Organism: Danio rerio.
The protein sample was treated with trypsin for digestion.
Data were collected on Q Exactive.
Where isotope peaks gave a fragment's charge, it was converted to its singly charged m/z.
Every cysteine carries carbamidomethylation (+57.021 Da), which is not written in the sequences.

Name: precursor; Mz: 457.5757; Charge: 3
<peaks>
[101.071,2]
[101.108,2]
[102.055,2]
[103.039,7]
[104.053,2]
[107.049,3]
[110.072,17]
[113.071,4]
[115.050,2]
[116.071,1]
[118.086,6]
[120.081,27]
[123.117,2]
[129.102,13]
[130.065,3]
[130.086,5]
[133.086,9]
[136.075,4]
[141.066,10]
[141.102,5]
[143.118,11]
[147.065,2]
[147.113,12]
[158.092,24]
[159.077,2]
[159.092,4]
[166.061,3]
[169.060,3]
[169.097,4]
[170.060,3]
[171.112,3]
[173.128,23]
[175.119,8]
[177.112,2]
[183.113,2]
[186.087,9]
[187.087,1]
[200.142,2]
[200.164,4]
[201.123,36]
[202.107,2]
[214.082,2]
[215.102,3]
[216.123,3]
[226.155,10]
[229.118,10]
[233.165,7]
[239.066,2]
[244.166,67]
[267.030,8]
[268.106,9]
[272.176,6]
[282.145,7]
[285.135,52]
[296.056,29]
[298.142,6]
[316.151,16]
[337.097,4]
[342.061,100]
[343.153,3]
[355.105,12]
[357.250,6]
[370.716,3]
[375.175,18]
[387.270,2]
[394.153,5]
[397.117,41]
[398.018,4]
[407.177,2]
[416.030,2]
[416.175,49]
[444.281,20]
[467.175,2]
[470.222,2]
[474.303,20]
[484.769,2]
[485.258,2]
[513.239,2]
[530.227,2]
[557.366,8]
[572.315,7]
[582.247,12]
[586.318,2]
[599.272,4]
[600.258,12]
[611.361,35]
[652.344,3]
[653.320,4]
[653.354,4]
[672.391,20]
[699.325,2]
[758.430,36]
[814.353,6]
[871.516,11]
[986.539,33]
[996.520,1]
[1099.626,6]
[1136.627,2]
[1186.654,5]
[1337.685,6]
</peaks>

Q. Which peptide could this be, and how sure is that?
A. FHMPSVDISLPK, high

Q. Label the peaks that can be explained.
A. 244.166 = y2, 285.135 = b2, 416.175 = b3, 120.081 = F immonium, 444.281 = y4, 672.391 = y6, 110.072 = H immonium, 316.151 = DIS internal, 129.102 = y1-H2O, 582.247 = b5-H2O, 600.258 = b5, 147.113 = y1, 226.155 = y2-H2O, 557.366 = y5, 814.353 = b7, 298.142 = DIS-H2O internal, 357.250 = y3, 130.086 = y1-NH3, 104.053 = M immonium, 699.325 = b6, 101.108 = K immonium

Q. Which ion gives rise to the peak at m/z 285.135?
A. m/z 285.135 is labelled b2, which refers to the first 2 residues (FH), charge 1+.